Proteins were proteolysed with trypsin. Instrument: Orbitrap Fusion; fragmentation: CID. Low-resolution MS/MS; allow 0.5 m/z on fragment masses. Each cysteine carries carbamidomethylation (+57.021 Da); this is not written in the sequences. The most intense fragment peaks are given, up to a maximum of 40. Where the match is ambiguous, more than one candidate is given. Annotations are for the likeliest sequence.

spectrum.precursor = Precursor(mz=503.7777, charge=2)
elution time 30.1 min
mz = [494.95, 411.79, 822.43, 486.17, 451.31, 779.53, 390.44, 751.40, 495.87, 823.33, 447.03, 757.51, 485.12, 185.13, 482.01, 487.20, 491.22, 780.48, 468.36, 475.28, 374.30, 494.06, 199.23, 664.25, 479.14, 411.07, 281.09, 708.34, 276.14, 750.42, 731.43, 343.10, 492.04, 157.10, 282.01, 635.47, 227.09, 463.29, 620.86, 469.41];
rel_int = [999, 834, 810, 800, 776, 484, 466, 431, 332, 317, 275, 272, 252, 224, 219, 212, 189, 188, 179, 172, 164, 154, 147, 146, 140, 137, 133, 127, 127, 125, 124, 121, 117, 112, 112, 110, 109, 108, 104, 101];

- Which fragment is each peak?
  276.14 y2; 664.25 y6; 751.40 y7; 822.43 y8; 411.79 y8++; 468.36 y9++; 185.13 b2; 343.10 b4; 731.43 b8; 157.10 a2 or y1-H2O; 494.95 precursor-H2O++; 823.33 y8 isotope

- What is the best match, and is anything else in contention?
  1. AIASGM[Oxidation]ALTR (high, 99%)

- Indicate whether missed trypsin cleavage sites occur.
  Count: 0.